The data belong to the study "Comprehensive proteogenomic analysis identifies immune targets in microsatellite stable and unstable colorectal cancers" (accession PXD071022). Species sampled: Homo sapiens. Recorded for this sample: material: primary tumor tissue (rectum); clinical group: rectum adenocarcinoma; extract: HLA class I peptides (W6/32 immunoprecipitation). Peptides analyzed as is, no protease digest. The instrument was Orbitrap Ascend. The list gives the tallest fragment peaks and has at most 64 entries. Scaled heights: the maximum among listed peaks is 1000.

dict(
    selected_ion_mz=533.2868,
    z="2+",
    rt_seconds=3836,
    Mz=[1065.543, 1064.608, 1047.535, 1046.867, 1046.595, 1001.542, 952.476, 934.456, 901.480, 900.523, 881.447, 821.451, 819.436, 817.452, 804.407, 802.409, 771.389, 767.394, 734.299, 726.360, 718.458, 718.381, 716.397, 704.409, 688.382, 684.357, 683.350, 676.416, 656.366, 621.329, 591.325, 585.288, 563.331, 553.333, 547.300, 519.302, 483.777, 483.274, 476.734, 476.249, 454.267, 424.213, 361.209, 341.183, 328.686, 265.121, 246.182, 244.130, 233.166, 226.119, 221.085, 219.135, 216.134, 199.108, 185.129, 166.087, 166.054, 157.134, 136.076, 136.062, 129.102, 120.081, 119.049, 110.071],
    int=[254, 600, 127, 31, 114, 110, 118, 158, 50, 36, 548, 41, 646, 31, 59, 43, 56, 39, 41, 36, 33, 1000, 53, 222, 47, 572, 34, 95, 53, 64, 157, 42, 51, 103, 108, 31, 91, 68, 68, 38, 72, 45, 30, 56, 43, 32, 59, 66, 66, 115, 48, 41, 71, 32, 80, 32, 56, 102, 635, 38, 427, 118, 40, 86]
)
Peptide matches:
* LAYPDKLVM[Oxidation]: 99%
Formula: C49H80N10O14S | Calculated monoisotopic mass: 1064.5576 Da | Precursor error: +1.3 ppm | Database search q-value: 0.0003 | Protein: Conserved oligomeric Golgi complex subunit 3 (COG3, Q96JB2) | Protein positions: 486-494 | Observed mass: 1064.559 Da | Stretches of unproven order: D5-L7
Assignments: 718.381 [y6]; 136.076 [immonium Y]; 881.447 [y7]; 952.476 [y8]; 553.333 [int(PDKLV)]; 157.134 [a2]; 185.129 [b2]; 454.267 [int(PDKL)]; 621.329 [y5]; 341.183 [int(PDK)]; 166.054 [y1]; 900.523 [b8]; 265.121 [y2]; 817.452 [y7-CH4SO]
Probable second peptide in the scan: RLASYLDKV (2+, m/z 532.81): 246.182 [y2]; 361.209 [y3]; 591.325 [b5]; 704.409 [b6]; 819.436 [b7]